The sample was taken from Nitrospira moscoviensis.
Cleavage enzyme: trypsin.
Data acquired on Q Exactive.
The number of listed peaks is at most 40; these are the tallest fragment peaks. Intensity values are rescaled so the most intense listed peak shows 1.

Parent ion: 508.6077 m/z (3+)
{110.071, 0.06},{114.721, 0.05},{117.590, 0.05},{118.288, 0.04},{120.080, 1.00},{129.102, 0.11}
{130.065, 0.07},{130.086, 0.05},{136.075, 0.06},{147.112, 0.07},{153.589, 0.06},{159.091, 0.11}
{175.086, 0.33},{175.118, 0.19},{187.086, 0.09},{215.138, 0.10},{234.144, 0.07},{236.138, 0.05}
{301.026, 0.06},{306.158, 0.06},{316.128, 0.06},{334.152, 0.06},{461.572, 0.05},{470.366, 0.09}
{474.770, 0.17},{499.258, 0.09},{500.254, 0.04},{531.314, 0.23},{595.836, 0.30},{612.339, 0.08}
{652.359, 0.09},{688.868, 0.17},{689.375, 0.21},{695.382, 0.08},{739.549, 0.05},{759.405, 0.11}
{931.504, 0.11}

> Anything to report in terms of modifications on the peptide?
No, none to report.

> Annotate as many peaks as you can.
175.118 = y1 +R; 695.382 = y5; 474.770 = y7^2+ +PR; 531.314 = y8^2+ +I; 595.836 = y9^2+ +E; 688.868 = y10^2+ +W; 334.152 = b2 +FW; 931.504 = y7-NH3; 306.158 = a2; 316.128 = int. WE; 120.080 = immonium F; 136.075 = immonium Y; 159.091 = immonium W; 689.375 = y10^2+ isotope

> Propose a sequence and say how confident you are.
FWEIPRPLFYR
Conf.: confident

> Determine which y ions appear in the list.
y1, y5, y7, y8, y9 and y10.